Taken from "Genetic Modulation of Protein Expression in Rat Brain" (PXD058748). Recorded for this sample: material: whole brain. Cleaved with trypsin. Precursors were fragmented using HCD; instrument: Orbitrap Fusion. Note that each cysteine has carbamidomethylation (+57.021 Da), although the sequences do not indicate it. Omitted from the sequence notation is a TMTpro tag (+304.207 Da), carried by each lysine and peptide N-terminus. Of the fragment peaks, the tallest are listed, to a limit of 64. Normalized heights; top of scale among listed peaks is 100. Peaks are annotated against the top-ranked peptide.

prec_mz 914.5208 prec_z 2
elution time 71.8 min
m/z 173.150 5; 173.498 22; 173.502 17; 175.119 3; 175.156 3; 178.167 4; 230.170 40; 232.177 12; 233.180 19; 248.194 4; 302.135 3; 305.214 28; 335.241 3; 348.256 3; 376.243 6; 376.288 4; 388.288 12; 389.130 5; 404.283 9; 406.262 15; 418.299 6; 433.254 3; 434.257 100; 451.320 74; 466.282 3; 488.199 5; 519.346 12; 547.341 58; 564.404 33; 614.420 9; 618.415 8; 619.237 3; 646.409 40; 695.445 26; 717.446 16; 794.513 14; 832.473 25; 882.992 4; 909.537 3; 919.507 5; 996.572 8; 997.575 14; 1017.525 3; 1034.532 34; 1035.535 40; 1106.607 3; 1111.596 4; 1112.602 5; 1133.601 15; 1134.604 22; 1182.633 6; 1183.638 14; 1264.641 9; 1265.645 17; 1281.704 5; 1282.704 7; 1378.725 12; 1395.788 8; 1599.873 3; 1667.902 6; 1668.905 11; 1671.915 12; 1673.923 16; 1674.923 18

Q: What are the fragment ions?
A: 434.257 (b1), 451.320 (y1), 547.341 (b2), 1035.535 (b7 isotope), 646.409 (b3), 1034.532 (b7), 564.404 (y2), 305.214 (intact tag), 695.445 (y3), 832.473 (b5), 717.446 (b4), 406.262 (a1), 1133.601 (b8), 794.513 (y4), 519.346 (a2), 1264.641 (b9), 618.415 (a3), 996.572 (y6), 1282.704 (y9 isotope), 1182.633 (y8), 919.507 (b6), 1112.602 (y7 isotope), 389.130 (internal ADSD), 1281.704 (y9), 1111.596 (y7), 302.135 (internal SDV), 909.537 (y5)

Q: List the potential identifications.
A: EIVADSDVMLK [99%]

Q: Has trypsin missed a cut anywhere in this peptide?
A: Missed cleavages: none.